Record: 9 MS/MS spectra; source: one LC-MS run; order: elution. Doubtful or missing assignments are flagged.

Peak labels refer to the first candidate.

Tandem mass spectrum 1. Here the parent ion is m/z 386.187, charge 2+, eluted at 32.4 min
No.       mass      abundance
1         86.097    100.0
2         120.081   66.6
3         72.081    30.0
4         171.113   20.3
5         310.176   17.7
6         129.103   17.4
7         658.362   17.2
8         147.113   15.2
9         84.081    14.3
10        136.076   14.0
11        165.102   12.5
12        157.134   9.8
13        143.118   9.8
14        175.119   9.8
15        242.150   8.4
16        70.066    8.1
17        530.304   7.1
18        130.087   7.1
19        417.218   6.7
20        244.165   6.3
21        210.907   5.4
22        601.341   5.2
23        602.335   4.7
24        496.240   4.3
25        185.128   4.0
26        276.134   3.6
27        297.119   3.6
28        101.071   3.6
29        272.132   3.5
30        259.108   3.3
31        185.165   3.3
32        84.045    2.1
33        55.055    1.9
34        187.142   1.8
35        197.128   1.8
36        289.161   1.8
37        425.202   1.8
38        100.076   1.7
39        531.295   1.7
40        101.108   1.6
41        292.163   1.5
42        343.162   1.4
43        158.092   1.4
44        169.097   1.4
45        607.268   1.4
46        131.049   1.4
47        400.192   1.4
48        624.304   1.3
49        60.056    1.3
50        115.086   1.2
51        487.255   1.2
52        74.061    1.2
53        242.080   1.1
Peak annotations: -
Proposed sequence: unknown

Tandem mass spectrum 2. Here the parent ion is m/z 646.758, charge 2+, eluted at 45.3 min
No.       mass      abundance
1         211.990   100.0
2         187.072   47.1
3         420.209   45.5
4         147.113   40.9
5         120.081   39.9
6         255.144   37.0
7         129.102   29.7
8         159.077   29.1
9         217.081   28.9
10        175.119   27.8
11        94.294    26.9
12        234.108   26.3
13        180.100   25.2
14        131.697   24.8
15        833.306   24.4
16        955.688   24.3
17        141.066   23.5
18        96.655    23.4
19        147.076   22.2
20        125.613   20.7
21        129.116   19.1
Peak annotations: -
Proposed sequence: unknown

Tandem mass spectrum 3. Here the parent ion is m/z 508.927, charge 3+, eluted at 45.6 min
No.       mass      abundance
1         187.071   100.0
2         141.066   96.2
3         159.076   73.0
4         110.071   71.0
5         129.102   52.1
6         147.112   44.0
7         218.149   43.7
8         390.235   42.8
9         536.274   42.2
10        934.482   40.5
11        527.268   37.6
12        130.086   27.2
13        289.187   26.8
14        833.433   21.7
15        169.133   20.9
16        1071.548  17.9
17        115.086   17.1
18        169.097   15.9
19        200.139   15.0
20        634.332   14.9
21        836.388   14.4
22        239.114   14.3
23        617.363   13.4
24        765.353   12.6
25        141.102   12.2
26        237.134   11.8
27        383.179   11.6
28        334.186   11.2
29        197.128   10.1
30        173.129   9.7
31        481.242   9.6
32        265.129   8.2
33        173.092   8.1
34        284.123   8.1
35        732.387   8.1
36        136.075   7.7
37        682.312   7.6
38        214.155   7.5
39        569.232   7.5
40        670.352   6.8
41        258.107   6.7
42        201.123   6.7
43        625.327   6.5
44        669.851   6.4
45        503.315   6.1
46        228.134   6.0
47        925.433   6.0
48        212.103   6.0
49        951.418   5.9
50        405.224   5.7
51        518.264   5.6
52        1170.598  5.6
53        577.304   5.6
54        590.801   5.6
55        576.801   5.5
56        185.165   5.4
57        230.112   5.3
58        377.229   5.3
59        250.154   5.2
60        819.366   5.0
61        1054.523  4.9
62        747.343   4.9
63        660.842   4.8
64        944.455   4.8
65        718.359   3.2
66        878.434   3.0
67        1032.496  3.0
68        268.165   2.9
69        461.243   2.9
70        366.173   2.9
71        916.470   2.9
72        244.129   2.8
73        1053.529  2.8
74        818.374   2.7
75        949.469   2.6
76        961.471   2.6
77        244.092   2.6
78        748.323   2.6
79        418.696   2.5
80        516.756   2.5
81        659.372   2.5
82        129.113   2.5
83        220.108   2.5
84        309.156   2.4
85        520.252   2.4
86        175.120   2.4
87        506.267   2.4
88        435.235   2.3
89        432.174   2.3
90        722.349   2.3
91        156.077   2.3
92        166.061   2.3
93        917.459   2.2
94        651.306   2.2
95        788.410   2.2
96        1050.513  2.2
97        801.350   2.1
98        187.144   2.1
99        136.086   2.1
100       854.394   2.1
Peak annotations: -
Proposed sequence: no confident match

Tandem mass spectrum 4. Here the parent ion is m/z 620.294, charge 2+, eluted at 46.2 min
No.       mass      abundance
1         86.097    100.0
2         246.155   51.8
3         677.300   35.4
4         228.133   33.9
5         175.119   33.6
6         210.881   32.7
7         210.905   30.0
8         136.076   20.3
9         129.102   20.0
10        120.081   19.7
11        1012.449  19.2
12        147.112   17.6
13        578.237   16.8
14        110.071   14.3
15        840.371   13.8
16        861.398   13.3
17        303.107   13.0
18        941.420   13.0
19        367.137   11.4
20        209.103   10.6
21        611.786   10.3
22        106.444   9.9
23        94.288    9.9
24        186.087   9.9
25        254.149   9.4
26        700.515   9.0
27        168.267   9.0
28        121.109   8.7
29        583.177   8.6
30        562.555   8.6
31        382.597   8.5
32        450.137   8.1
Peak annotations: -
Proposed sequence: no confident match

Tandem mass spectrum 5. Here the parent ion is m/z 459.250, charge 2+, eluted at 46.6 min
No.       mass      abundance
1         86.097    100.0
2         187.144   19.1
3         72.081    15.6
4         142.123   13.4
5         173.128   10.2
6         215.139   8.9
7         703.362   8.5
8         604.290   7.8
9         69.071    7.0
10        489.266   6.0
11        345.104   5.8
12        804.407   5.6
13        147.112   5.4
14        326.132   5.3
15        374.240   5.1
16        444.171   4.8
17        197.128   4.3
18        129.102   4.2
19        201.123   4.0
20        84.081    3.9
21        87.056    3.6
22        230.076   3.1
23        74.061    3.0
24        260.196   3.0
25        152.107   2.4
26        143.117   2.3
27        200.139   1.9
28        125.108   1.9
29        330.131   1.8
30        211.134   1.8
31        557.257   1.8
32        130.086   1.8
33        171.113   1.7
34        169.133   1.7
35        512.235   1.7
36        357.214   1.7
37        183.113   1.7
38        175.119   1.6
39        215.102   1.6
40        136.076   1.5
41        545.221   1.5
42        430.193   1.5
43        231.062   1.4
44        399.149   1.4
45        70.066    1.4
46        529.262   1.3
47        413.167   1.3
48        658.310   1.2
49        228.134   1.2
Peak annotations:
86.097: imm L/I
187.144: a2
72.081: imm V
173.128: int. TV-CO
215.139: b2
703.362: y6
604.290: y5
489.266: y4
345.104: int. DDN
804.407: y7
147.112: y1
374.240: y3
444.171: int. VDDN
197.128: b2-H2O
129.102: y1-H2O
201.123: int. TV
84.081: imm K-NH3
87.056: imm N
230.076: int. DN
74.061: imm T
260.196: y2
200.139: int. NI-CO
330.131: int. VDD
130.086: y1-NH3
357.214: y3-NH3
183.113: int. TV-H2O
215.102: int. VD
231.062: int. DD
228.134: int. NI
Proposed sequence: ITVDDNIK (0.98)

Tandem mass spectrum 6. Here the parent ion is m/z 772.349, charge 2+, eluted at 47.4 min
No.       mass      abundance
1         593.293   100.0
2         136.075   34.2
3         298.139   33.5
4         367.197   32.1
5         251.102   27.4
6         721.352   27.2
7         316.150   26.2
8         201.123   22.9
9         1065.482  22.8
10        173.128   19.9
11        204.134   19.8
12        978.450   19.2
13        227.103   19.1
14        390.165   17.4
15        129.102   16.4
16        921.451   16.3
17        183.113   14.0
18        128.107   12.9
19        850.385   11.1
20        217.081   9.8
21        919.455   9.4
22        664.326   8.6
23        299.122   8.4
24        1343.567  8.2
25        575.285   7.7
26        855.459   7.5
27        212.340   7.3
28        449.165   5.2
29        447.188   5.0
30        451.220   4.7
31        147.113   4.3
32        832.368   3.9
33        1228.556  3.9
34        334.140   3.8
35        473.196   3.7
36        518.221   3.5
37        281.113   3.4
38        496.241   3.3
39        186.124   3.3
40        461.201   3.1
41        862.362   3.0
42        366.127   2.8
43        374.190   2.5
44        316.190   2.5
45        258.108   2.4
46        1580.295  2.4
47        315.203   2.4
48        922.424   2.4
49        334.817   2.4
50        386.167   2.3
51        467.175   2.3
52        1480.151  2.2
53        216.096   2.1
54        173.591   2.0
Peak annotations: -
Proposed sequence: unassigned

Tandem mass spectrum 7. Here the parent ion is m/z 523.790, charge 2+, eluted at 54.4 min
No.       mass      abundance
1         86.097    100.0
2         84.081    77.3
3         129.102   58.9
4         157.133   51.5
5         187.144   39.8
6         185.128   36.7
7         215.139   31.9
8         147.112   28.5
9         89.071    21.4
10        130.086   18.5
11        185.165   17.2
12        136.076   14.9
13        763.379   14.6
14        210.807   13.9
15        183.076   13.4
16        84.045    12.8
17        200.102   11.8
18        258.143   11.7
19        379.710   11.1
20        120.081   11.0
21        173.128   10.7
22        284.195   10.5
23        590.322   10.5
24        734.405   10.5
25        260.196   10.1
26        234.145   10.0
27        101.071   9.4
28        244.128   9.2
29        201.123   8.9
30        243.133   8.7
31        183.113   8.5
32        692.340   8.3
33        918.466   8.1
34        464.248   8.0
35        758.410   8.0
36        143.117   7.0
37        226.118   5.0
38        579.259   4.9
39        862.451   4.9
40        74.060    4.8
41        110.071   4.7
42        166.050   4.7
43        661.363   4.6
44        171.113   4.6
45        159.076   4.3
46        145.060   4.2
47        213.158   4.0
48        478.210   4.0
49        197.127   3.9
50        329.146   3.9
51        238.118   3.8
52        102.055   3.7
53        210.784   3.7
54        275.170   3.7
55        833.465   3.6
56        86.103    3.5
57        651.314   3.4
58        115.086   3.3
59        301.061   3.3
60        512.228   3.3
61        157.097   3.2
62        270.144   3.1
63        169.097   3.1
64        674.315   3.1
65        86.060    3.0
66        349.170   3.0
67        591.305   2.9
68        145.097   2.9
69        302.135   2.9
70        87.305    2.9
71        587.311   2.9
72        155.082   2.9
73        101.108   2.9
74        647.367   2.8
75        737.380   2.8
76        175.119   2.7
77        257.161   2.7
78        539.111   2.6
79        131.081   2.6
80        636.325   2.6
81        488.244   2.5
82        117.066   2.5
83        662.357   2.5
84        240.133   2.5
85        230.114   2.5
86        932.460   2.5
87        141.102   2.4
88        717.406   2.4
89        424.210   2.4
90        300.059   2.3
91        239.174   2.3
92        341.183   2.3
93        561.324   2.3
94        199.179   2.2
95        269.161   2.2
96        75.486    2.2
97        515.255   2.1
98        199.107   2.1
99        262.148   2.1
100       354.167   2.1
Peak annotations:
86.097: imm L/I
84.081: imm K-NH3
129.102: y1-H2O
157.133: a2
185.128: b2
147.112: y1
130.086: y1-NH3
763.379: y7
84.045: imm E-H2O
284.195: b3
234.145: y2
692.340: y6
579.259: y5
862.451: y8
74.060: imm T
478.210: y4
102.055: imm E
349.170: y3
101.108: imm K
Proposed sequence: AIVALTEDSK (0.98)

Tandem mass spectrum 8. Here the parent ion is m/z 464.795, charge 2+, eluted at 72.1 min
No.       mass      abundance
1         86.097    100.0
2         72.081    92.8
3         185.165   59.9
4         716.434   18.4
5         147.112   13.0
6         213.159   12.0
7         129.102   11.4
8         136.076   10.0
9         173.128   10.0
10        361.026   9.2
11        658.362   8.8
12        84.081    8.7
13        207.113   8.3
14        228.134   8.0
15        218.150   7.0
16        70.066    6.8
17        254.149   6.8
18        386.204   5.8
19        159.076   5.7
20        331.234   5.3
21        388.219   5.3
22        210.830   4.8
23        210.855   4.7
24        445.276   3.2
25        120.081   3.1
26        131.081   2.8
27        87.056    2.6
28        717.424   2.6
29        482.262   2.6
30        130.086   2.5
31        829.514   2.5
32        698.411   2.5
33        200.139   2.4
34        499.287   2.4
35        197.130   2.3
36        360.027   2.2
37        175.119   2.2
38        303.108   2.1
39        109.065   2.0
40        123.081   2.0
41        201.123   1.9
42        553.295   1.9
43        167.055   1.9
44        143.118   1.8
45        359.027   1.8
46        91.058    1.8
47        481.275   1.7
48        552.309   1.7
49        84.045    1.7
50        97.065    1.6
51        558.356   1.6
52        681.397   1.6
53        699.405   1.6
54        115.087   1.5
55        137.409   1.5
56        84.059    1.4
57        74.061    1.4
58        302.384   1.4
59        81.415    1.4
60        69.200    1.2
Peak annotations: -
Proposed sequence: not identified

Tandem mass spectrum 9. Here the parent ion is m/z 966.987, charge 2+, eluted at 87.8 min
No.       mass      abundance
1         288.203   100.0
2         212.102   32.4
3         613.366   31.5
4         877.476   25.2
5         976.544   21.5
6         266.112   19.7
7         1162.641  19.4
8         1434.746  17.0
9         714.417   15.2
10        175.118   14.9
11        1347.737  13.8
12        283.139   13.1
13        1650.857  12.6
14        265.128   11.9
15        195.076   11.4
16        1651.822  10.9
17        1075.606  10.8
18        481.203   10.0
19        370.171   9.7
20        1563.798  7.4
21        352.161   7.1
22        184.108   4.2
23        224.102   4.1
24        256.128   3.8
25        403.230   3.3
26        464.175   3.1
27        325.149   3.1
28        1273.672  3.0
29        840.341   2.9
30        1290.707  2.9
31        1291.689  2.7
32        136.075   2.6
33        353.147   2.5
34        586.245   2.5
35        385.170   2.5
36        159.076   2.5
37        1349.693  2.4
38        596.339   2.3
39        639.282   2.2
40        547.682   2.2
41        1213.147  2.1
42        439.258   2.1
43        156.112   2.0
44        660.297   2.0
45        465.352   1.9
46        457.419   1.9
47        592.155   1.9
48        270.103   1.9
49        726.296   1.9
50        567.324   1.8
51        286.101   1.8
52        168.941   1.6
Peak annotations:
288.203: y2
212.102: b2
613.366: y5
877.476: y7
976.544: y8
266.112: b3-NH3
1162.641: y10
1434.746: y13
714.417: y6
175.118: y1
1347.737: y12
283.139: b3
265.128: b3-H2O
195.076: b2-NH3
1075.606: y9
481.203: b5-H2O
370.171: b4
1563.798: y14
352.161: b4-H2O
184.108: a2
256.128: int. PAS
403.230: y3
1273.672: y11-NH3
840.341: b9-H2O
1290.707: y11
136.075: imm Y
353.147: b4-NH3
586.245: b6
385.170: int. PASE
159.076: int. AS
596.339: y5-NH3
Proposed sequence: NPASESGQSVVYTPIDIR (0.99)

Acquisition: Experimental condition: organism: human gut metagenome; material: feces; clinical group: idiopathic REM sleep behaviour disorder. Protein digestion was performed with trypsin. The instrument was Q Exactive HF.